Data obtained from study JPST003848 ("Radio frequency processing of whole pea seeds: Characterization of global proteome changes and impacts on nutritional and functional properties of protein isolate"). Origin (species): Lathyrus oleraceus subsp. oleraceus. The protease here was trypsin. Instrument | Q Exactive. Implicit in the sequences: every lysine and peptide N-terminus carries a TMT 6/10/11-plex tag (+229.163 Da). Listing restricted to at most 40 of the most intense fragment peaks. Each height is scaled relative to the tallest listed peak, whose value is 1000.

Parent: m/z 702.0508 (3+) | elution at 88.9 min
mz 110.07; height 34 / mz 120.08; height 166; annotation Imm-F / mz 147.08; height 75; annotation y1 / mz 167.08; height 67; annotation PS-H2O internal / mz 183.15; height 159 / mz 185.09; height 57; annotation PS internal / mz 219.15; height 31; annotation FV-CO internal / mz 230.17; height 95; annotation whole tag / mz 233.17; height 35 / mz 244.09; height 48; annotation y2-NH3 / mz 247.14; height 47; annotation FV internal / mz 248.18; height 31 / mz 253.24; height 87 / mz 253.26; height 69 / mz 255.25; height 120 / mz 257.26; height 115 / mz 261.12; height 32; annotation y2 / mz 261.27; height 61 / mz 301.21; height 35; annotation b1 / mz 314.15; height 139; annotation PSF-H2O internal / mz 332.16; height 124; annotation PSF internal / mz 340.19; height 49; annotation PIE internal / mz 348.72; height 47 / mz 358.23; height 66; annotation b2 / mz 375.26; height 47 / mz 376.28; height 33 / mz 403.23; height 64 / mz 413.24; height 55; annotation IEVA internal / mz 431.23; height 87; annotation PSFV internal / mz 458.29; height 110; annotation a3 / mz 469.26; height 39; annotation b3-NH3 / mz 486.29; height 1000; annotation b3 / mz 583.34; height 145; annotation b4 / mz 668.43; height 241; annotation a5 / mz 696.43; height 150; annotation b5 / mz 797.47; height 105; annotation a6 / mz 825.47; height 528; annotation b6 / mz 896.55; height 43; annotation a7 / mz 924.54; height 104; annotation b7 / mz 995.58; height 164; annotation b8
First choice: AGQPIEVAPSFVFLASNQ
Est. probability: 0.99
Modifications: only the fixed ones
Chemical formula: C94[13C]4H151N22[15N]O28
Monoisotopic mass: 2103.1203 Da
Explained intensity: 81%
Cleavages seen: 10 of 17
From protein: NADPH-dependent aldehyde reductase 1 (KIW84_030484, A0A9D4XPH4)
Cleavage: one end was not made by the enzyme
Order not fixed by the main ion series: P9-S16